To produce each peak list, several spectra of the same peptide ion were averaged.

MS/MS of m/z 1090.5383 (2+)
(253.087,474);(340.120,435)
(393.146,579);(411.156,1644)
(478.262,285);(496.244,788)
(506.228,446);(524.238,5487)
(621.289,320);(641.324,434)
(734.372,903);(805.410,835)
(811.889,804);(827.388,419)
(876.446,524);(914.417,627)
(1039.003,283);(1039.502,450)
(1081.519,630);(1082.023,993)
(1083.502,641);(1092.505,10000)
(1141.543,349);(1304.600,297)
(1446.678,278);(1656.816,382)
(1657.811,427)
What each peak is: 253.087 b2, 340.120 b3, 393.146 b4-H2O, 411.156 b4, 478.262 y4, 496.244 a5, 506.228 b5-H2O, 524.238 b5, 621.289 b6, 641.324 y5, 734.372 b7, 805.410 b8, 827.388 y7, 876.446 b9, 914.417 y8, 1039.502 b10, 1081.519 prec-H2O++, 1082.023 prec-H2O++ M+1, 1141.543 y10, 1304.600 y11, 1446.678 y13, 1656.816 y15, 1657.811 y15 M+1
Possible peptides:
- DHSALPIAAYQVSGEYSMIK [near certain]
Modifications: none
Formula: C97H150N24O31S
Bonds covered: 13 of 19

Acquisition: The analysed material came from Zea mays. Fragmentation: CID.